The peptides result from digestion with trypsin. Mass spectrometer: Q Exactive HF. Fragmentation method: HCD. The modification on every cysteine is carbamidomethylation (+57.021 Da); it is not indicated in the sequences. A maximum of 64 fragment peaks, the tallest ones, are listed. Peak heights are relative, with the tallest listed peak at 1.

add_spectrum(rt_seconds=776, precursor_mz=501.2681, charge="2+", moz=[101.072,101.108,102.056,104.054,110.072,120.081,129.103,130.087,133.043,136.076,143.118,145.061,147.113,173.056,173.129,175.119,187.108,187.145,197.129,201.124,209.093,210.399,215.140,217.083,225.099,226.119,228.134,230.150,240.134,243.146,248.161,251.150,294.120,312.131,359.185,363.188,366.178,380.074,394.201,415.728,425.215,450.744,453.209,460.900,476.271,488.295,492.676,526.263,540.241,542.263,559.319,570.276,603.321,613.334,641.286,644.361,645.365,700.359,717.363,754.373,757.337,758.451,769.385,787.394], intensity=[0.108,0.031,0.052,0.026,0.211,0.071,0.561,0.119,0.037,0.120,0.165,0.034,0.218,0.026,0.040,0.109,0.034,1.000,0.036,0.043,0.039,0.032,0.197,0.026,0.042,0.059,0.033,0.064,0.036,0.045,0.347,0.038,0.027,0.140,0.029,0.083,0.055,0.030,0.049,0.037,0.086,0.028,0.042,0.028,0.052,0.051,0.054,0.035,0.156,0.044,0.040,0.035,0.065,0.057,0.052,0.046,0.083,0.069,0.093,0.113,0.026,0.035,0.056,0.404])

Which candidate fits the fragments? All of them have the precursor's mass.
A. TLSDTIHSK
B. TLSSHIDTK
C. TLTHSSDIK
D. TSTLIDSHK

B, sequence TLSSHIDTK. Looking at matched b and y ions, we get 6 for A, 12 for B, 5 for C and 2 for D.

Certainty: near certain, 99%
Peaks accounted for:
101.108: Imm-K
110.072: Imm-H
129.103: y(1)-H2O
130.087: y(1)-NH3
147.113: y(1)
173.129: internal LS-CO
187.145: a(2)
197.129: b(2)-H2O
201.124: internal LS
215.140: b(2)
217.083: internal DT
225.099: internal SH
230.150: y(2)-H2O
248.161: y(2)
251.150: internal HI
294.120: internal SSH-H2O
312.131: internal SSH
363.188: y(3)
366.178: internal HID
394.201: y(7)²⁺
425.215: internal LSSH
450.744: y(8)²⁺
453.209: internal SHID
476.271: y(4)
526.263: b(5)
613.334: y(5)
700.359: y(6)
754.373: b(7)
769.385: y(7)-H2O
787.394: y(7)